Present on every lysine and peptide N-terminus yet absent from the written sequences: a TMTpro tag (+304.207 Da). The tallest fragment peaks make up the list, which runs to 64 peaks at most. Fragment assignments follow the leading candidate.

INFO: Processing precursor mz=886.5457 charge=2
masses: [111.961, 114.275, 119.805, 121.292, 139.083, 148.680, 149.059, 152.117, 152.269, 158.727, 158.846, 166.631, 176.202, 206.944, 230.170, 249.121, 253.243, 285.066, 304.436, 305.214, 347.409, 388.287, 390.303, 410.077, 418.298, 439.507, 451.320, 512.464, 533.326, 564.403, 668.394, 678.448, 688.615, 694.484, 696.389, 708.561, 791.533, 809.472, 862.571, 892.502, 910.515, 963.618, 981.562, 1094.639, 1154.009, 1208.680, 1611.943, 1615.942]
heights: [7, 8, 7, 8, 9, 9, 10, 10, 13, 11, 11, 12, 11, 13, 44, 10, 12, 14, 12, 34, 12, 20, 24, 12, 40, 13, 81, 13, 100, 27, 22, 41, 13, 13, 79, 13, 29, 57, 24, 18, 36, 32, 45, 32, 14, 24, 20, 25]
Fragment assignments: 451.320 = y1; 564.403 = y2; 678.448 = y3; 791.533 = y4; 862.571 = y5; 963.618 = y6; 418.298 = b1; 533.326 = b2; 696.389 = b3; 809.472 = b4; 910.515 = b5; 981.562 = b6; 1094.639 = b7; 1208.680 = b8; 892.502 = b5-18; 390.303 = a1; 668.394 = a3; 305.214 = tag ion
Ranked matches:
1. LDYITALNIK | 0.99
Modifications: only the fixed ones; Calculated monoisotopic mass: 1771.0741 Da; Precursor mass error: +1.6 ppm; Explained intensity: 65%; Backbone bonds with an ion: 9 of 9; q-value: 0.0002; Source protein: Amino acid transporter heavy chain SLC3A1 (Slc3a1, Q91WV7); Protein positions: 148-157; Measured neutral mass: 1771.077 Da; Order not shown by the fragments: none

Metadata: This sample is of Mus musculus origin. Experimental condition: strain: C57BL/6J; genotype: wild type; mixed in run: ages 6, 15, 24 and 30 months. Proteins were cut into peptides with trypsin. MS instrument: Orbitrap Fusion Lumos.